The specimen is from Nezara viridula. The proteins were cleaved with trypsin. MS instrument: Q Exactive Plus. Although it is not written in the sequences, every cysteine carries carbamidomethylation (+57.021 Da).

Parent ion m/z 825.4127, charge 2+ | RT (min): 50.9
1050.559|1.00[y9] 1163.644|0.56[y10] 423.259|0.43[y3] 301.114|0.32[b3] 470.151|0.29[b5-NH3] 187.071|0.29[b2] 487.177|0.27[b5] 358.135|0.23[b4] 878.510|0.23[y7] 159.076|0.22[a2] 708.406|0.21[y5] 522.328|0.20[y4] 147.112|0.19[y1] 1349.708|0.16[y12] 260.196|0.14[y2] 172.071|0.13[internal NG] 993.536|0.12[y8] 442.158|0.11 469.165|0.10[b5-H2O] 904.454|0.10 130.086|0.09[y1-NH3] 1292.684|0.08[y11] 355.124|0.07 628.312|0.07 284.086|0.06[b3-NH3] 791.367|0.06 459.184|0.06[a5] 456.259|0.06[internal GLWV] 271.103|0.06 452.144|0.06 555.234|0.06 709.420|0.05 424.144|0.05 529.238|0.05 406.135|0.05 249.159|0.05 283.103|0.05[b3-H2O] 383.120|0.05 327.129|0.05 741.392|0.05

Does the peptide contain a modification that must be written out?
No, none to report.

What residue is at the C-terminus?
K = lysine.

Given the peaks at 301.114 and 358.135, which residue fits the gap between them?
The gap amounts to 57.021; the matching residue is glycine (G) at residue mass 57.021.

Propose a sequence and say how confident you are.
DANGEIGDGLWVYIK, 99%

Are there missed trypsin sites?
Missed sites: 0.

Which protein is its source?
Uncharacterized protein (NEZAVI_LOCUS6972, A0A9P0H7W1), residues 149 to 163.